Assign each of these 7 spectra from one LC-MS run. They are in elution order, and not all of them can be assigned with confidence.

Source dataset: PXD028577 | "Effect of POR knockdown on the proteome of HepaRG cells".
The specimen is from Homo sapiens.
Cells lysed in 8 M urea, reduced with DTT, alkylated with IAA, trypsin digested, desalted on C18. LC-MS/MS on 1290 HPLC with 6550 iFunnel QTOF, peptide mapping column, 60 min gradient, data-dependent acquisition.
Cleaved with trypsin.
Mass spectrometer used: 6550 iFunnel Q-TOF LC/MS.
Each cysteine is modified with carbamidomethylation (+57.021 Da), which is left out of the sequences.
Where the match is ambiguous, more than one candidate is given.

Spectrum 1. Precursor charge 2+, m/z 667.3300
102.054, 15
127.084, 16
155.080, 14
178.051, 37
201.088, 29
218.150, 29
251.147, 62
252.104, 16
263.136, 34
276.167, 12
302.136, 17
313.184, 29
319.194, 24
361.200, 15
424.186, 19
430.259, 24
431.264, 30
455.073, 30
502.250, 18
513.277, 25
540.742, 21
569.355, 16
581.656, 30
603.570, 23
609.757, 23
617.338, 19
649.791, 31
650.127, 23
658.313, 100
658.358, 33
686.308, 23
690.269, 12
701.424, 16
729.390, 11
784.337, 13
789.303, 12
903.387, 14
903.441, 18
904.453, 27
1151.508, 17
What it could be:
* ETAENYLGHTAK, probable, 90%
Modified residues: none
Fragment ions: a(1) 102.054; y(2) 218.150; b(3) 302.136; y(3) 319.194; y(5) 513.277; precursor-H2O²⁺ 658.313; b(6)-H2O 690.269

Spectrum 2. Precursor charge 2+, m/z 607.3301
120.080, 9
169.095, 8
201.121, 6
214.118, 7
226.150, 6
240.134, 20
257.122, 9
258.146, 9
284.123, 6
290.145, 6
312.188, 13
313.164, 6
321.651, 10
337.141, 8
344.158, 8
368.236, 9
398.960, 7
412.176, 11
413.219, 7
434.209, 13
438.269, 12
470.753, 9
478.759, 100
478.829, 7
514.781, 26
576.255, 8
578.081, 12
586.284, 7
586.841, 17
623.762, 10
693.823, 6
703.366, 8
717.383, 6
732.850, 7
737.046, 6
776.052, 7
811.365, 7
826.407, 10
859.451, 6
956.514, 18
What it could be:
* VSAPGVLTAQDR, probable, 90%
Modified residues: none
Fragment ions: b(2)-H2O 169.095; b(3)-H2O 240.134; b(3) 258.146; y(2) 290.145; y(9)²⁺ 478.759; y(6) 703.366; y(8) 859.451; y(9) 956.514

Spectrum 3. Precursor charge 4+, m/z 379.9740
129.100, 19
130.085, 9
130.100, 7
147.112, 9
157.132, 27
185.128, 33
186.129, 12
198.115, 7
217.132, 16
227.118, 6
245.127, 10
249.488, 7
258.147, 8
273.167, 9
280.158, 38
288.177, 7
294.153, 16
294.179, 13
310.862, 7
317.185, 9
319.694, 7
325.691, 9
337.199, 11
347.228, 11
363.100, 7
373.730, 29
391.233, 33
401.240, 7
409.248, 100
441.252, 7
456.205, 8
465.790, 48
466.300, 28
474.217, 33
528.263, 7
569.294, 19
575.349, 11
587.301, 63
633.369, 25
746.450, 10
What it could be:
* SKEEILAINKPFK, secure, 99%
Modified residues: none
Fragment ions: y(1)-H2O 129.100; y(1)-NH3 130.085; y(1) 147.112; int LA-CO 157.132; int LA 185.128; int LA isotope 186.129; int PF-CO 217.132; int PF 245.127; y(6)³⁺ 249.488; y(7)³⁺ 273.167; b(5)²⁺ 294.153; y(2) 294.179; y(8)³⁺ 310.862; y(5)²⁺ 317.185; y(6)²⁺ 373.730; y(3) 391.233; y(7)²⁺ 409.248; b(4)-H2O 456.205; y(8)²⁺ 465.790; b(4) 474.217; b(5)-H2O 569.294; b(5) 587.301; y(5) 633.369; y(6) 746.450

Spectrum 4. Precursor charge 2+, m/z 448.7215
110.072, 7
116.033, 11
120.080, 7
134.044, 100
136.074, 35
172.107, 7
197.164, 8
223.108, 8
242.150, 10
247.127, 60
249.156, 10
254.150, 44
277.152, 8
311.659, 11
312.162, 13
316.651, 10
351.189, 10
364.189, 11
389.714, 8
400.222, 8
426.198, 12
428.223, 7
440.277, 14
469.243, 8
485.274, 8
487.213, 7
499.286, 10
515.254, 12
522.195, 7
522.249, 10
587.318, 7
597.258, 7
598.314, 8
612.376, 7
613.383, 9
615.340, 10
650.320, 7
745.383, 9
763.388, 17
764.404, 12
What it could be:
* GTLQSYLD, probable, 90%
Modified residues: none
Fragment ions: y(1)-H2O 116.033; y(1) 134.044; imm(Y) 136.074; int LQ 242.150; y(2) 247.127; b(3)-H2O 254.150; int YL 277.152; b(4) 400.222; b(5)-H2O 469.243; b(6) 650.320; b(7)-H2O 745.383; b(7) 763.388

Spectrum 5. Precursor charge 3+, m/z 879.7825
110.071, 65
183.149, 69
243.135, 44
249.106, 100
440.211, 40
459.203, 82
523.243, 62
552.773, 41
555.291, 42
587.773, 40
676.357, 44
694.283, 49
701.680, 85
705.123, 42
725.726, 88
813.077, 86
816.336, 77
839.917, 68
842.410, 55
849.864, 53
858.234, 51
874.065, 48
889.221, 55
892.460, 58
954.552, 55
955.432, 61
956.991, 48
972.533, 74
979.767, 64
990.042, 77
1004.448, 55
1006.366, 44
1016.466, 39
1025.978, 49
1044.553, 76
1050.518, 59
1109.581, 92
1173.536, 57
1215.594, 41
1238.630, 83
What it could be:
* LPDNVTFEEGALIEPLSVGIHACR, uncertain, 60%
Fragment ions: imm(H) 110.071; a(2) 183.149; b(4) 440.211; y(10)²⁺ 555.291; y(12)²⁺ 676.357; y(10) 1109.581; b(11) 1173.536; y(11) 1238.630

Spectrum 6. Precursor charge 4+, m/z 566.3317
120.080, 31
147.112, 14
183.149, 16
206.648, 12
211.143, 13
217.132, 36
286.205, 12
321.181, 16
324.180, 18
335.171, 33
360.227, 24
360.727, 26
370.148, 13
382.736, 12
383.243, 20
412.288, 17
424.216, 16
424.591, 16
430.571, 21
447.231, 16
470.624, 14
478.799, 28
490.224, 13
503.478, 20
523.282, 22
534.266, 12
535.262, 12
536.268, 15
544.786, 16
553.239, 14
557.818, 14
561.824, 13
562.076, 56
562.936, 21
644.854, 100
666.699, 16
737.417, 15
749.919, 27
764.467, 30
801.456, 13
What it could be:
* KLGIPGPTPLPFLGNILSYHK, probable, 90%
Modified residues: none
Fragment ions: imm(F) 120.080; y(1) 147.112; int IP-CO 183.149; b(4)²⁺ 206.648; int IP 211.143; y(5)²⁺ 324.180; b(8)²⁺ 382.736; b(4) 412.288; y(3) 447.231; b(10)-H2O²⁺ 478.799; y(4) 534.266; precursor-H2O⁴⁺ 561.824; precursor-NH3⁴⁺ 562.076; y(11)²⁺ 644.854; y(13)²⁺ 749.919; b(8) 764.467

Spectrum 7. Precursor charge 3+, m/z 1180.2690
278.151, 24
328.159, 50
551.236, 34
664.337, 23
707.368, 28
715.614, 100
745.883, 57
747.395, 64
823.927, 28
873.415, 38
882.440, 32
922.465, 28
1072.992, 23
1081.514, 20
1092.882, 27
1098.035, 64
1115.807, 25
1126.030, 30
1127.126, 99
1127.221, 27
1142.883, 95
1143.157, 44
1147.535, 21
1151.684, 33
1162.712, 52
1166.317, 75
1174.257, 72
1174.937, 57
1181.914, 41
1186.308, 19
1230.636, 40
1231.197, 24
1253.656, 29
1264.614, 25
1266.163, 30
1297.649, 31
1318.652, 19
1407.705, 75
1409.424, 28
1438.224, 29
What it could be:
* (pyro)-QSKPVTTPEEIAQVATISANGDKEIGNIISDAMK, uncertain, 60%
Fragment ions: y(2) 278.151; y(5) 551.236; y(6) 664.337; b(7)-H2O 707.368; y(14)²⁺ 745.883; b(16)-NH3²⁺ 823.927; y(17)-NH3²⁺ 873.415; precursor-H2O³⁺ 1174.257; b(24)-H2O²⁺ 1230.636; b(12) 1264.614; y(27)²⁺ 1407.705; b(28)²⁺ 1438.224